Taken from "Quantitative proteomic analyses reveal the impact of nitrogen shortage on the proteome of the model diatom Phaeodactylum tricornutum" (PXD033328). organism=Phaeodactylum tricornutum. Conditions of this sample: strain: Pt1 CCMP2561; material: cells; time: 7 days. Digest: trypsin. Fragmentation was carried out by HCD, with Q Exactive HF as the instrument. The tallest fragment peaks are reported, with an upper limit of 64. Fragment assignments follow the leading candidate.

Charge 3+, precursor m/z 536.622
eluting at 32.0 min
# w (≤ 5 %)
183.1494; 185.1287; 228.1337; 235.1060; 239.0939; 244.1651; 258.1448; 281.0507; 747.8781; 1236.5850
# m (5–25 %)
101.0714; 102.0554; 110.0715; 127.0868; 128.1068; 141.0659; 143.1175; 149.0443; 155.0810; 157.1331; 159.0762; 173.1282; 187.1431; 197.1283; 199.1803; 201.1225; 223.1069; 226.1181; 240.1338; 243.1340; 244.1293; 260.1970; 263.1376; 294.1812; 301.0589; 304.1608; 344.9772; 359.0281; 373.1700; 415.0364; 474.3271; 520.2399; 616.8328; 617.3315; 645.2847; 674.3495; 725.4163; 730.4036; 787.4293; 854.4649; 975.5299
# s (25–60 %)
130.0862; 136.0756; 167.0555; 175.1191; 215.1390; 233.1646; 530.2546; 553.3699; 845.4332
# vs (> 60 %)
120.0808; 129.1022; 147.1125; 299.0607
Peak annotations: 102.0554 is immonium E, 120.0808 is immonium F, 129.1022 is y1-H2O, 130.0862 is y1-NH3, 147.1125 is y1, 187.1431 is y3^2, 233.1646 is a2, 244.1293 is b4-NH3^2, 260.1970 is y2, 373.1700 is DKE internal, 474.3271 is y4, 520.2399 is FDKE internal, 616.8328 is y10^2, 674.3495 is y11^2, 747.8781 is y12^2, 975.5299 is y8
Matches:
#1 LFDKEKEEDTLIK (0.99)
Modified residues: none | Molecular formula: C72H118N16O25 | Matched intensity: 37% | Bonds covered: 8 of 12 | Source protein: NAD(P)-binding domain-containing protein (PHATRDRAFT_47152, B7G2N7) | Residues: 342-354 | Species: Phaeodactylum tricornutum | Observed mass: 1606.844 Da